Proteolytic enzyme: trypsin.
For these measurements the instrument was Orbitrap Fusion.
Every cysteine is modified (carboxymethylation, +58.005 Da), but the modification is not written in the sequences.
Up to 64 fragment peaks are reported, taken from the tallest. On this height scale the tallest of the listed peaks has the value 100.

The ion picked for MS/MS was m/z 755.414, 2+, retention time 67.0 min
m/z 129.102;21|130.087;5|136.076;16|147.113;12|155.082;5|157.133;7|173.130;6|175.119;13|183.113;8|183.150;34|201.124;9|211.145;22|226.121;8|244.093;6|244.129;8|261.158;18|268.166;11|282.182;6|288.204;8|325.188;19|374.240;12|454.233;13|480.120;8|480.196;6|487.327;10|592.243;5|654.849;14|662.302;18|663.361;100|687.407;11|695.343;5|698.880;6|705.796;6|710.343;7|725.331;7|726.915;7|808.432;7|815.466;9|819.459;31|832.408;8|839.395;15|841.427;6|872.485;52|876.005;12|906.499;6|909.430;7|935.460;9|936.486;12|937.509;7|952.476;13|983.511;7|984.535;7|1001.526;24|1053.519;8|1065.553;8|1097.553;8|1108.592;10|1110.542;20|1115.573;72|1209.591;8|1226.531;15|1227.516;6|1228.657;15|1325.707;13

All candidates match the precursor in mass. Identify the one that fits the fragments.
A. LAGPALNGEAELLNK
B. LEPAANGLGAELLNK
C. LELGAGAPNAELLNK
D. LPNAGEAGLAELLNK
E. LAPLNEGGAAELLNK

The peptide is LAPLNEGGAAELLNK (E). Matches (b and y ions) = 8 for A, 6 for B, 6 for C, 9 for D and 14 for E.

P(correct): 0.99
Peak annotations: y1-H2O (129.102), y1-NH3 (130.087), y1 (147.113), a2 (157.133), internal-PL-CO (183.150), internal-PL (211.145), internal-NE (244.093), y2-NH3 (244.129), y2 (261.158), b3 (282.182), internal-PLN (325.188), y3 (374.240), internal-PLNE (454.233), y4 (487.327), y13-NH3^2 (654.849), y13^2 (663.361), y6 (687.407), y14^2 (698.880), y8 (815.466), y9 (872.485), y10-H2O (983.511), y10 (1001.526), y11-H2O (1097.553), y11 (1115.573), y12 (1228.657), y13 (1325.707)